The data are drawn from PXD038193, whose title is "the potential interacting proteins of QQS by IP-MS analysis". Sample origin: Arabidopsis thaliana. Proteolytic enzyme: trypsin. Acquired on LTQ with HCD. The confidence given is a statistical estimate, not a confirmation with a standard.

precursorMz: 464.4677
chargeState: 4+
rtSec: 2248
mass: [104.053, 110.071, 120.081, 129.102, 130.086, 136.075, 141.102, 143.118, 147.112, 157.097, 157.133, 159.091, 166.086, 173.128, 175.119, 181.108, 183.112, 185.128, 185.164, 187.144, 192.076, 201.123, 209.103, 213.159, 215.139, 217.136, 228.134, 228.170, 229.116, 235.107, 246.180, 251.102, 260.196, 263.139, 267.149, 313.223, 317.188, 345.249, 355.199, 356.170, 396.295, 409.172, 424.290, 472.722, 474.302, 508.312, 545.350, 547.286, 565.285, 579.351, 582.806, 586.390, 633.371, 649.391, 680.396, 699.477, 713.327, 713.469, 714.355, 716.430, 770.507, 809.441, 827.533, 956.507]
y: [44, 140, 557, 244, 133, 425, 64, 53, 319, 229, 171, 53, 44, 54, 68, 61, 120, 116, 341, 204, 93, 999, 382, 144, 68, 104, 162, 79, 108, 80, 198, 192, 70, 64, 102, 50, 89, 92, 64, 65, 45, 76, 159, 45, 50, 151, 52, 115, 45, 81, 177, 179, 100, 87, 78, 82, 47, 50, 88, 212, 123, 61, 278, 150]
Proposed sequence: VIGDYTDFFASM[+15.9949]HHAK
Estimated probability: 0.30
Not ruled out: nothing close
Precursor neutral mass: 1853.842 Da
Peak identities: 201.12 -> y2-NH3 | 120.08 -> imm. F | 136.08 -> imm. Y | 185.16 -> a2 | 147.11 -> y1 | 129.10 -> y1-H2O | 213.16 -> b2 | 110.07 -> imm. H | 130.09 -> y1-NH3 | 472.72 -> y8++ | 104.05 -> imm. M